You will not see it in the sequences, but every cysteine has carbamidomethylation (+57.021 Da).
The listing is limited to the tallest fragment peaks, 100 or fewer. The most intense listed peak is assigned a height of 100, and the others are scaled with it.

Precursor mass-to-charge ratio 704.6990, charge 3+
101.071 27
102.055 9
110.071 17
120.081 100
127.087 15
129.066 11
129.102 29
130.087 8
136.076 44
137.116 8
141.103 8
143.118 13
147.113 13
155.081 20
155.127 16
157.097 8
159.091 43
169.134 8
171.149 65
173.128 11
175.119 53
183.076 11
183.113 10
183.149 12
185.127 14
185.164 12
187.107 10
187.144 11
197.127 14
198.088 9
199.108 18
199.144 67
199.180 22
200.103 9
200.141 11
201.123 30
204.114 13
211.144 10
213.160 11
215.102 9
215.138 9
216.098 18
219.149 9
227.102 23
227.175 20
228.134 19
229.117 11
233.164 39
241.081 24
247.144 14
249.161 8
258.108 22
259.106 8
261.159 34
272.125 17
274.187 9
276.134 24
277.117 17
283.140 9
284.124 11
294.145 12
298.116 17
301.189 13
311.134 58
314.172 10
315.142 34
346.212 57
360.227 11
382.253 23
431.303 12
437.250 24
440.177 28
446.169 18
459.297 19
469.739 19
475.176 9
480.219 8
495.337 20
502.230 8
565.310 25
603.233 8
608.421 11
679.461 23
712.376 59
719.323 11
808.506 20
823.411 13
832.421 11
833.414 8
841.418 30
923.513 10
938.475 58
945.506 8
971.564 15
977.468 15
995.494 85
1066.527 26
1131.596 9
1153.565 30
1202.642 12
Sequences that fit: {"VVFLIDGSQSAGPEFQYVR": "confident, 99%"}
Modifications: none; Molecular formula: C97H146N24O29; Monoisotopic mass: 2111.0688 Da; Intensity explained: 43%; Backbone bonds with an ion: 13 of 18; From protein: Collagen alpha-3(VI) chain (COL6A3, P12111); Protein positions: 1234-1252; Species: Homo sapiens; Precursor neutral mass: 2111.075 Da; Residues the ladder does not order: I5-Q9
Assigned peaks: 175.119: y1 | 274.187: y2 | 437.250: y3 | 565.310: y4 | 712.376: y5 | 841.418: y6 | 938.475: y7 | 469.739: y7^2 | 995.494: y8 | 1066.527: y9 | 1153.565: y10 | 199.144: b2 | 346.212: b3 | 459.297: b4 | 823.411: y6-18 | 171.149: a2 | 431.303: a4 | 198.088: internal SAG-18 | 216.098: internal SAG | 284.124: internal GPE | 360.227: internal VFL | 502.230: internal PEFQ | 101.071: immonium Q | 102.055: immonium E | 120.081: immonium F | 136.076: immonium Y

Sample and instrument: Sample organism: Homo sapiens. The sample: material: breast tumour tissue (FFPE) spiked with super-SILAC mix. The experiment used HCD for fragmentation.